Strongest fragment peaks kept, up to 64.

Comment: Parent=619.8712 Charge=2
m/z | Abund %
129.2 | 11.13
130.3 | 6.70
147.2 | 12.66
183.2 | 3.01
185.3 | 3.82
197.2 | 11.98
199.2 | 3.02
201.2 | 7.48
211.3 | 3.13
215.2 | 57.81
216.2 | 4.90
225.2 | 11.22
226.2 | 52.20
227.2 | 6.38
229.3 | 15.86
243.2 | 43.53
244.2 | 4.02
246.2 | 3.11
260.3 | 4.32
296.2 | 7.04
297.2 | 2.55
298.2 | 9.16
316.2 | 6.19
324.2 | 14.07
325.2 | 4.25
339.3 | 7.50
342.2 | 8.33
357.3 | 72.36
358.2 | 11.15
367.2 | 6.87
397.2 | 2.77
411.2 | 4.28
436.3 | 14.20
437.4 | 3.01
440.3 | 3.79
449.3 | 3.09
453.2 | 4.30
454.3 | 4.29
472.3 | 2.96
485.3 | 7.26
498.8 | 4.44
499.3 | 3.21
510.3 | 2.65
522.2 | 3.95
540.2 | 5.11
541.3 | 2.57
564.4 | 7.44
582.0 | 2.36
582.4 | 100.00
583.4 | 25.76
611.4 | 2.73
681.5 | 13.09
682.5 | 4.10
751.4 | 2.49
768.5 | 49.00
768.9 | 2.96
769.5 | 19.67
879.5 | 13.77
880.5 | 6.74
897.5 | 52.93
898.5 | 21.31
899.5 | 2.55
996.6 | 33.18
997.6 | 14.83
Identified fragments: 129.2 = y1-H2O, 147.2 = y1, 215.2 = a2, 225.2 = b2-H2O, 243.2 = b2, 260.3 = y2, 324.2 = b3-H2O, 339.3 = y3-H2O, 342.2 = b3, 357.3 = y3, 358.2 = y3 13C, 449.3 = y8 2+, 453.2 = b4-H2O, 485.3 = y4, 498.8 = y9 2+, 540.2 = b5-H2O, 564.4 = y5-H2O, 582.4 = y5, 583.4 = y5 13C, 681.5 = y6, 682.5 = y6 13C, 751.4 = y7-NH3, 768.5 = y7, 879.5 = y8-H2O, 897.5 = y8, 898.5 = y8 13C, 996.6 = y9, 997.6 = y9 13C
Possible sequences:
1. ELVESVPKPLK: 0.99
Mods: none | Precursor error: -0.3 ppm | Share of listed intensity explained: 71% | Bond coverage: 9 of 10 | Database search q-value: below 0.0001 | Source protein: Large ribosomal subunit protein bL12 (rplL, Q119S9) | Position in protein: 98-108 | Taxon: Trichodesmium erythraeum | Precursor neutral mass: 1237.728 Da | Order not fixed by the main ion series: E1-L2

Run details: The sample was taken from Trichodesmium erythraeum IMS101. The sample: strain: IMS101. Protein digestion was performed with trypsin. These spectra were measured on Orbitrap Fusion. MS2 resolution: low (0.5 m/z tolerance).